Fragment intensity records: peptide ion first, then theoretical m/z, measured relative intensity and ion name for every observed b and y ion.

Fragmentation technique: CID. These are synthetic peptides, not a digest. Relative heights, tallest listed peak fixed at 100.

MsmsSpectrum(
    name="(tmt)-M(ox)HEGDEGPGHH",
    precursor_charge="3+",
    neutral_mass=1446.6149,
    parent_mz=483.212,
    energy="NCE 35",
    m_z=np.array([156.077, 257.636, 293.136, 322.157, 350.157, 350.668, 374.654, 377.206, 408.181, 447.210, 467.686, 472.703, 501.213, 504.231, 514.265, 536.216, 549.740, 633.274, 643.307, 646.780, 700.329, 748.301, 805.322, 815.356, 934.365, 1001.420, 1155.494]),
    ab=np.array([30, 20, 3, 55, 5, 20, 2, 9, 97, 24, 38, 100, 9, 24, 41, 2, 7, 78, 6, 54, 6, 9, 22, 10, 2, 5, 3]),
    ann=["y1", "b2^2", "y2", "b3^2", "y3", "b4^2", "y7^2", "b1", "b5^2", "y4", "y9^2", "b6^2", "b7^2", "y5", "b2", "y10^2", "b8^2", "y6", "b3", "b10^2", "b4", "y7", "y8", "b5", "y9", "b7", "b9"]
)

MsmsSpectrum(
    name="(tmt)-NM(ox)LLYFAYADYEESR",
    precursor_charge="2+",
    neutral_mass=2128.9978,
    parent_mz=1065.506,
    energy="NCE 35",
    m_z=np.array([344.213, 391.194, 491.249, 520.236, 604.333, 625.770, 683.299, 707.302, 717.417, 763.844, 798.326, 820.386, 869.364, 880.480, 893.903, 1027.548, 1032.427, 1098.586, 1103.464, 1250.532, 1261.649, 1332.686, 1413.596, 1447.713, 1526.680, 1610.776, 1639.764, 1739.819, 1786.799, 1868.861, 1955.893]),
    ab=np.array([8, 6, 7, 1, 10, 3, 88, 1, 18, 3, 9, 2, 15, 16, 5, 18, 100, 16, 31, 40, 11, 7, 35, 37, 19, 1, 11, 4, 9, 7, 4]),
    ann=["b1", "y3", "b2", "y4", "b3", "y10^2", "y5", "y11^2", "b4", "y12^2", "y6", "y13^2", "y7", "b5", "y14^2", "b6", "y8", "b7", "y9", "y10", "b8", "b9", "y11", "b10", "y12", "b11", "y13", "b12", "y14", "b13", "b14"]
)

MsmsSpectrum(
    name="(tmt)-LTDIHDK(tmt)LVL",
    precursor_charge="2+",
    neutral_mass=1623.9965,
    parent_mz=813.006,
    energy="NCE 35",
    m_z=np.array([343.254, 444.302, 462.753, 559.329, 641.382, 641.882, 672.413, 697.924, 701.512, 747.458, 816.539, 924.499, 953.598, 1066.682, 1181.709, 1281.757, 1282.757]),
    ab=np.array([6, 4, 2, 62, 34, 10, 14, 85, 56, 100, 1, 53, 17, 44, 6, 1, 11]),
    ann=["b1", "b2", "b6^2", "b3", "b7^2", "y9^2", "b4", "b8^2", "y4", "b9^2", "y5", "b6", "y6", "y7", "y8", "b7", "y9"]
)

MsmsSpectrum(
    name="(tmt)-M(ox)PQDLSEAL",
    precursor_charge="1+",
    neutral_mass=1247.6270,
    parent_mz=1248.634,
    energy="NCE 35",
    m_z=np.array([377.206, 602.317, 717.344, 830.428, 872.436, 917.460, 1046.503, 1117.540]),
    ab=np.array([9, 5, 70, 39, 79, 21, 76, 100]),
    ann=["b1", "b3", "b4", "b5", "y8", "b6", "b7", "b8"]
)

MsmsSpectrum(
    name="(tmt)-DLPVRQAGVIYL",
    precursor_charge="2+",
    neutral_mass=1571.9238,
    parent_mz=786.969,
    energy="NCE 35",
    m_z=np.array([295.165, 345.197, 458.281, 469.785, 505.303, 507.318, 533.814, 555.334, 564.339, 583.348, 639.890, 654.402, 721.422, 763.435, 810.503, 919.536, 938.562, 1009.599, 1018.604, 1066.621, 1115.657, 1165.689, 1228.741, 1278.773]),
    ab=np.array([7, 28, 13, 2, 3, 2, 23, 2, 2, 71, 96, 7, 100, 2, 3, 4, 1, 3, 1, 6, 29, 26, 25, 21]),
    ann=["y2", "b1", "b2", "b6^2", "b7^2", "y4", "b8^2", "b3", "y5", "b9^2", "b10^2", "b4", "b11^2", "y7", "b5", "y8", "b6", "b7", "y9", "b8", "y10", "b9", "y11", "b10"]
)

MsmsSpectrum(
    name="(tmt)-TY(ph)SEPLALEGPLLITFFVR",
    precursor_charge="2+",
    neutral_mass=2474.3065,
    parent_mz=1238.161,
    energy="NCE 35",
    m_z=np.array([421.256, 553.342, 568.324, 574.248, 581.853, 661.280, 669.372, 782.456, 790.322, 843.503, 887.375, 895.540, 951.540, 1000.459, 1008.624, 1071.496, 1073.055, 1105.677, 1162.698, 1184.580, 1291.741, 1313.623, 1370.644, 1404.825, 1475.862, 1580.781, 1588.946, 1685.999, 1693.865, 1806.949, 1815.042, 1902.073]),
    ab=np.array([3, 2, 8, 5, 2, 9, 22, 20, 63, 2, 6, 15, 3, 38, 3, 45, 12, 29, 100, 40, 36, 61, 18, 38, 29, 7, 3, 53, 10, 11, 4, 4]),
    ann=["y3", "y9^2", "y4", "b2", "y10^2", "b3", "y5", "y6", "b4", "y15^2", "b5", "y7", "y17^2", "b6", "y8", "b7", "y18^2", "y9", "y10", "b8", "y11", "b9", "b10", "y12", "y13", "b12", "y14", "y15", "b13", "b14", "y16", "y17"]
)

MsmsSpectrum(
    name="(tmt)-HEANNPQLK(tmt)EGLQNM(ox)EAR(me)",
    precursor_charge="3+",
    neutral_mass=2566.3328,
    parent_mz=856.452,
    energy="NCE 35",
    m_z=np.array([248.639, 260.172, 341.180, 367.229, 389.214, 398.201, 446.727, 496.272, 510.757, 536.250, 539.253, 567.309, 650.293, 681.352, 717.882, 745.928, 774.424, 778.351, 795.395, 810.449, 838.454, 886.980, 891.435, 892.447, 895.502, 944.001, 948.457, 959.531, 1001.023, 1016.552, 1020.506, 1036.541, 1077.499, 1090.070, 1101.063, 1133.590, 1154.591, 1190.110, 1434.757, 1490.848]),
    ab=np.array([1, 19, 2, 23, 6, 6, 3, 31, 8, 2, 2, 18, 7, 18, 9, 76, 14, 18, 56, 100, 79, 44, 3, 4, 27, 15, 29, 40, 10, 24, 10, 64, 17, 5, 45, 10, 82, 15, 3, 2]),
    ann=["b2^2", "y2", "b4^2", "b1", "y3", "b5^2", "b6^2", "b2", "b7^2", "y4", "y9^2", "b3", "y5", "b4", "y10^2", "b9^2", "y11^2", "y6", "b5", "b10^2", "y12^2", "y13^2", "y7", "b6", "b12^2", "y14^2", "y8", "b13^2", "y15^2", "b14^2", "b7", "y16^2", "y9", "b15^2", "y17^2", "b8", "b16^2", "b17^2", "y10", "b9"]
)

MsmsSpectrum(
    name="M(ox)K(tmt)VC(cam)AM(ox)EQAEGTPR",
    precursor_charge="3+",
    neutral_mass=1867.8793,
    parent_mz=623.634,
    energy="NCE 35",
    m_z=np.array([272.172, 302.688, 373.219, 379.693, 382.703, 418.222, 430.241, 491.740, 505.301, 517.732, 553.251, 556.261, 559.283, 604.369, 630.321, 633.266, 655.809, 682.800, 720.330, 748.841, 758.379, 764.400, 799.365, 835.437, 847.891, 887.422, 982.472, 1034.457, 1105.494, 1265.525]),
    ab=np.array([35, 12, 12, 4, 4, 15, 50, 23, 23, 15, 15, 62, 65, 100, 38, 4, 58, 12, 42, 23, 35, 12, 62, 12, 31, 27, 8, 12, 8, 8]),
    ann=["y2", "b3^2", "y3", "y7^2", "b4^2", "b5^2", "y4", "b6^2", "b2", "y9^2", "y10^2", "b7^2", "y5", "b3", "y6", "y11^2", "b9^2", "y12^2", "b10^2", "b11^2", "y7", "b4", "b12^2", "b5", "b13^2", "y8", "b6", "y9", "y10", "y11"]
)